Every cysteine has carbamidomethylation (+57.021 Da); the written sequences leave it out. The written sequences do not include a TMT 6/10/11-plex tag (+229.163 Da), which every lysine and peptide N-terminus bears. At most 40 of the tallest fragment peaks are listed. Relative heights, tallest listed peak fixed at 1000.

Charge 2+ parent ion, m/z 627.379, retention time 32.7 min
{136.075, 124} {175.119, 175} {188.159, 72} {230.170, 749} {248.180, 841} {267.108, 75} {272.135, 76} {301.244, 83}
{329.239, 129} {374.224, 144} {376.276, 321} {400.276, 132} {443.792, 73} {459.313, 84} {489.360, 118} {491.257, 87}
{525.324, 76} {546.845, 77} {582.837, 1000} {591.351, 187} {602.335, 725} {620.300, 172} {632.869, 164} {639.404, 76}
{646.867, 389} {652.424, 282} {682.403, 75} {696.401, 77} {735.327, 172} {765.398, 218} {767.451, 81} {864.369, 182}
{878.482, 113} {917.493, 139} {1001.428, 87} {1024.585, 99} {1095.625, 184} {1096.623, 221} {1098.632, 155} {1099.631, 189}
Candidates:
  GSLDYLK - 99%
Backbone bonds with an ion: 5 of 6 | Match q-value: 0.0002 | Protein match: Leucine zipper protein 1 (Luzp1, Q9ESV1) | Taxon: Rattus norvegicus | Measured neutral mass: 1252.743 Da
Fragment annotation:
tag ion 230.17
b4 602.34
y1 376.28
y3 652.42
b5 765.40
b2 374.22
imm. Y 136.08
y2 489.36
b6 878.48
a3 459.31
y4 767.45

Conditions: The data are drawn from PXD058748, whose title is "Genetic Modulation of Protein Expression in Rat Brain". Material from Rattus norvegicus was analysed. Experimental condition: material: whole brain. Peptides were produced with trypsin as the protease. Spectra were acquired by HCD fragmentation; the instrument was Orbitrap Fusion.